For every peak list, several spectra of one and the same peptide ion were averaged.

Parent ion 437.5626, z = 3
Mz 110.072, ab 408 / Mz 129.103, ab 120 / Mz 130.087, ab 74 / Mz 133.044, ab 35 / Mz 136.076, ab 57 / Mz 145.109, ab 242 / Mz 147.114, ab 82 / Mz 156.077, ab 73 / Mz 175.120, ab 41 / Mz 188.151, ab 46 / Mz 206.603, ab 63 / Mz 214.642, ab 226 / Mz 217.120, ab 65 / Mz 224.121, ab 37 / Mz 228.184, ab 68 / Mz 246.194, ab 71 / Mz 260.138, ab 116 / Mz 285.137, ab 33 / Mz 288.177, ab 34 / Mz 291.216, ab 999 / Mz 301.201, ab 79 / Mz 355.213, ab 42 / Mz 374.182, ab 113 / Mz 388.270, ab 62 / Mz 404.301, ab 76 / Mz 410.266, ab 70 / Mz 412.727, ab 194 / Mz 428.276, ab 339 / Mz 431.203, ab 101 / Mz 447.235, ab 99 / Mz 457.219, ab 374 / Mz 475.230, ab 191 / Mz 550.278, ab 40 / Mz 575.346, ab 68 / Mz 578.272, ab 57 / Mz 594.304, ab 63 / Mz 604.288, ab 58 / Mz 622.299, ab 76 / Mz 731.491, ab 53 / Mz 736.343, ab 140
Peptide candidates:
  (itraq4)-DNTFNFHK(itraq4) (prob. 0.99)
Monoisotopic mass: 1309.6659 Da; Order not fixed by the main ion series: none
Fragment annotation:
Mz 110.072, ab 408, ann immonium H / Mz 129.103, ab 120, ann ? / Mz 130.087, ab 74, ann ? / Mz 133.044, ab 35, ann ? / Mz 136.076, ab 57, ann ? / Mz 145.109, ab 242, ann tag ion / Mz 147.114, ab 82, ann ? / Mz 156.077, ab 73, ann ? / Mz 175.120, ab 41, ann ? / Mz 188.151, ab 46, ann ? / Mz 206.603, ab 63, ann ? / Mz 214.642, ab 226, ann y2(2+) / Mz 217.120, ab 65, ann ? / Mz 224.121, ab 37, ann ? / Mz 228.184, ab 68, ann ? / Mz 246.194, ab 71, ann ? / Mz 260.138, ab 116, ann b1 / Mz 285.137, ab 33, ann internal FH / Mz 288.177, ab 34, ann y3(2+) / Mz 291.216, ab 999, ann y1 / Mz 301.201, ab 79, ann ? / Mz 355.213, ab 42, ann ? / Mz 374.182, ab 113, ann b2 / Mz 388.270, ab 62, ann ? / Mz 404.301, ab 76, ann ? / Mz 410.266, ab 70, ann y2-H2O / Mz 412.727, ab 194, ann ? / Mz 428.276, ab 339, ann y2 / Mz 431.203, ab 101, ann ? / Mz 447.235, ab 99, ann a3 / Mz 457.219, ab 374, ann b3-H2O / Mz 475.230, ab 191, ann b3 / Mz 550.278, ab 40, ann ? / Mz 575.346, ab 68, ann y3 / Mz 578.272, ab 57, ann ? / Mz 594.304, ab 63, ann a4 / Mz 604.288, ab 58, ann b4-H2O / Mz 622.299, ab 76, ann b4 / Mz 731.491, ab 53, ann ? / Mz 736.343, ab 140, ann b5

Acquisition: The sample under study is from Plasmodium falciparum. The experiment used HCD for fragmentation.